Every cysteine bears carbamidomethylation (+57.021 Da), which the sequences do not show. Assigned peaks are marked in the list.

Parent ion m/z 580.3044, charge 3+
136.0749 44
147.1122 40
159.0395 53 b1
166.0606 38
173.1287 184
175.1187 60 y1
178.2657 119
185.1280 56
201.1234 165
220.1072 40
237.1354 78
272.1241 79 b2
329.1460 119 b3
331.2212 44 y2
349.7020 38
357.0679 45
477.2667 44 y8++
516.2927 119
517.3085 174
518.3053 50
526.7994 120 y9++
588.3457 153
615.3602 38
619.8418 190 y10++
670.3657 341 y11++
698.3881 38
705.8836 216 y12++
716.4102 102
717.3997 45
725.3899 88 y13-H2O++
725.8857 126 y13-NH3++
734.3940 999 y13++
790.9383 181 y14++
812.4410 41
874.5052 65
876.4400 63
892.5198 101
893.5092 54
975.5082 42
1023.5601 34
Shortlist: {"[Carbamyl]-DLGATWVVLGHSERR": 0.85}
PTMs: carbamylation on the N-terminus
Chemical formula: C75H119N25O23
Calculated monoisotopic mass: 1737.8911 Da
Precursor mass error: +0.2 ppm
Share of listed intensity explained: 57%
Bond coverage: 9 of 14
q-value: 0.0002
Protein: Triosephosphate isomerase (Tpi1, P17751)
Protein positions: 86-100
Residues the ladder does not order: V8-E13

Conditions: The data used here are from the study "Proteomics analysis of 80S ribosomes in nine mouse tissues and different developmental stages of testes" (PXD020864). Organism: Mus musculus. Sample details: material: brain; time: adult; extract: 80S ribosome (monosome) proteins. Proteins were digested with trypsin. The fragmentation method was HCD, and the measurements were made on Orbitrap Fusion Lumos.